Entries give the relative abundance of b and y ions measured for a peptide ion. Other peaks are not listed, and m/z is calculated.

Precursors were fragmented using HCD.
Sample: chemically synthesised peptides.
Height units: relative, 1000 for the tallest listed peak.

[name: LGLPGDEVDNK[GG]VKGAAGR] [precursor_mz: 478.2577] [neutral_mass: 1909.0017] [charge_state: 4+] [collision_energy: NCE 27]
# m/z,Intensität,Zuordnung
171.11,40,b2
280.17,30,y6++
284.20,30,b3
329.70,20,y7++
410.23,10,y11+++
431.24,70,y5
450.77,40,y8++
507.79,110,y9++
542.94,1000,y15+++
553.30,20,b6
559.33,50,y6
565.31,340,y10++
580.64,30,y16+++
614.84,140,y11++
658.40,20,y7
679.36,40,y12++
682.34,60,b7
736.88,50,y13++
765.39,140,y14++
813.91,90,y15++

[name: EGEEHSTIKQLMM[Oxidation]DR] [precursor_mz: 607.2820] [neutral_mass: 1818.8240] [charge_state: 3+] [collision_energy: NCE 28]
# m/z,Intensität,Zuordnung
175.12,440,y1
187.07,110,b2
290.15,70,y2
316.11,70,b3
405.19,210,y6++
437.18,250,y3
469.23,400,y7++
506.24,80,b9++
568.22,900,y4
570.27,230,b10++
582.22,80,b5
619.82,540,y10++
626.81,110,b11++
669.25,70,b6
681.31,1000,y5
688.34,500,y11++
752.87,230,y12++
770.30,100,b7
809.36,830,y6
817.39,300,y13++
845.90,230,y14++
883.38,420,b8
937.46,100,y7
1011.47,100,b9

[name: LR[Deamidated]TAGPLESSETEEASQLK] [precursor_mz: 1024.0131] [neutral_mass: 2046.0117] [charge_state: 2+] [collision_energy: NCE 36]
# m/z,Intensität,Zuordnung
147.11,130,y1
260.20,270,y2
271.18,740,b2
372.22,420,b3
388.26,160,y3
443.26,30,b4
475.29,610,y4
500.28,20,b5
507.27,20,b10++
546.32,560,y5
675.37,480,y6
774.38,140,y14++
802.89,50,y15++
804.41,280,y7
905.46,500,y8
1034.50,220,y9
1121.53,460,y10
1208.56,1000,y11
1337.61,490,y12
1450.69,110,y13
1547.74,380,y14
1604.77,340,y15
1675.80,140,y16
1776.85,130,y17

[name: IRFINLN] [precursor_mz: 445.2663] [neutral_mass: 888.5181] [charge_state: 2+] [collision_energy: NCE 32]
# m/z,Intensität,Zuordnung
133.06,600,y1
246.14,90,y2
270.19,120,b2
322.70,30,b5++
379.24,20,b6++
417.26,140,b3
530.34,240,b4
644.39,1000,b5
757.47,160,b6
776.44,10,y6